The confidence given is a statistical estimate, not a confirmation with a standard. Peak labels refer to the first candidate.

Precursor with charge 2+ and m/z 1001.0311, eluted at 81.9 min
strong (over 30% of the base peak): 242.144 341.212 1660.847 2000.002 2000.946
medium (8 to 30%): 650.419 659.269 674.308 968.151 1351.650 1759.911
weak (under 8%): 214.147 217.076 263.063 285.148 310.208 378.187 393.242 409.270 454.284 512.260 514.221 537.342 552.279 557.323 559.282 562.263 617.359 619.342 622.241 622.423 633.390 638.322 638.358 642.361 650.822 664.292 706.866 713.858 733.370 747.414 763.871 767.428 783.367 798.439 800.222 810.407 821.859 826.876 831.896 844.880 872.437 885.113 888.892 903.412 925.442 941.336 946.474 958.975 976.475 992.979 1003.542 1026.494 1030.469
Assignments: 242.14 = b(2), 310.21 = int LVP, 341.21 = b(3), 537.34 = b(5), 619.34 = y(5), 622.42 = a(6), 650.42 = b(6), 1351.65 = y(11), 1660.85 = y(14), 1759.91 = y(15)
Possible peptides: {"(cam)-ALVPVLPTEEEFPYAIR": "40%"}
Observed mass: 2000.048 Da

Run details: Protease used: trypsin.